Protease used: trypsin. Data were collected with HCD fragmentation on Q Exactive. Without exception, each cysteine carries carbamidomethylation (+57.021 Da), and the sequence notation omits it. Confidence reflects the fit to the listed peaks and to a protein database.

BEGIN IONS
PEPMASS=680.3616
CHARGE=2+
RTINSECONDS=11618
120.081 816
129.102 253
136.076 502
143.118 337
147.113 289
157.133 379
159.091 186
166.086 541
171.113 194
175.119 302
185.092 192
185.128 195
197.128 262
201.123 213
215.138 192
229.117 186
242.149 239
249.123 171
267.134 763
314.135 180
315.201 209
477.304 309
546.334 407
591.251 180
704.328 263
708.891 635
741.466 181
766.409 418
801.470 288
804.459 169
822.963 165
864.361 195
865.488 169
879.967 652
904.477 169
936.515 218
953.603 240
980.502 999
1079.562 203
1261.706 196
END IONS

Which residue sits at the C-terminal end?
Phenylalanine, symbol F.

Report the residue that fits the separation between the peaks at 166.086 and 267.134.
The spacing comes out at 101.048. That corresponds to threonine (T), residue mass 101.048.

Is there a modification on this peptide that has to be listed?
No.

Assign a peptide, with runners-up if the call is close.
VPTPNVSAVDLTF
Confidence: almost certain

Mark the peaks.
imm F = 120.08, y1+ = 166.09, b2+ = 197.13, y2-H2O+ = 249.12, y2+ = 267.13, b8+ = 766.41, b10+ = 980.50

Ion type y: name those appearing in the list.
y1 and y2.

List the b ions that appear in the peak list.
b2, b8 and b10.

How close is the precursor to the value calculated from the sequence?
A theoretical m/z of 680.3614 puts the error at +0.3 ppm.